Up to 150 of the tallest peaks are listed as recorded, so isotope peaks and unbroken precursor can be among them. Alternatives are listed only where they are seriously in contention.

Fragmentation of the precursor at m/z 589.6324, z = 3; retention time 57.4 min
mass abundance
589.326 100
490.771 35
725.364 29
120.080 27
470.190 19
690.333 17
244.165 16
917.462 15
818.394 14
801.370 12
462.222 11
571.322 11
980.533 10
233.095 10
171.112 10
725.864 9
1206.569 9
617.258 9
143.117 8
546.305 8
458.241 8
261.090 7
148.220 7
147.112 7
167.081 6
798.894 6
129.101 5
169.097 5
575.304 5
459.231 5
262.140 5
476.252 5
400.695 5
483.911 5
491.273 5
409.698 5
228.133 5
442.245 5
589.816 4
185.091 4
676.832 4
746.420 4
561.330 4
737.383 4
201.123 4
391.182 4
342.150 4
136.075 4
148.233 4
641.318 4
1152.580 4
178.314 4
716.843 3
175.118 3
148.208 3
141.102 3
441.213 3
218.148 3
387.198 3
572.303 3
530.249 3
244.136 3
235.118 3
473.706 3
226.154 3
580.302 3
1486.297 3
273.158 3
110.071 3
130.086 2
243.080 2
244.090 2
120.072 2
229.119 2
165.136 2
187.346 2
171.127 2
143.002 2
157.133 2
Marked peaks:
| m/z | ion |
|---|---|
| 147.112 | y(1) +K |
| 244.165 | y(2) +P |
| 746.420 | y(6) |
| 442.245 | y(7)^2 +H |
| 980.533 | y(8) +P |
| 490.771 | y(8)^2 |
| 1152.580 | y(10) +GD |
| 641.318 | y(11)^2 +E |
| 676.832 | y(12)^2 +A |
| 725.364 | y(13)^2 +P |
| 483.911 | y(13)^3 |
| 798.894 | y(14)^2 +F |
| 171.112 | b(2) +VA |
| 129.101 | y(1)-H2O |
| 130.086 | y(1)-NH3 |
| 226.154 | y(2)-H2O |
| 716.843 | y(13)-NH3^2 |
| 143.117 | a(2) |
| 470.190 | int PAEGD |
| 110.071 | imm(H) |
| 120.080 | imm(F) |
| 491.273 | y(8)^2 13C |
| 725.864 | y(13)^2 13C |
Best match: VAFPAEGDPHQNLFPK (firm)
Molecular formula: C82H119N21O23
Theoretical neutral mass: 1765.8788 Da
Mass error: -1.9 ppm
Bond coverage: 10 of 15
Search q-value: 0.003
Observed mass: 1765.875 Da
Termini: one end was not made by the enzyme
Stretches of unproven order: V1-A2, G7-D8, Q11-F14

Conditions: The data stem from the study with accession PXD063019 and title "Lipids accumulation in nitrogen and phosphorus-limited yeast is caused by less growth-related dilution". The study covers Yarrowia lipolytica and Rhodotorula toruloides. Sample details: strain: IFO0880; material: cells; method: label-free data-dependent acquisition, Orbitrap Fusion Lumos. Digestion protease: trypsin. How were the ions fragmented? By HCD.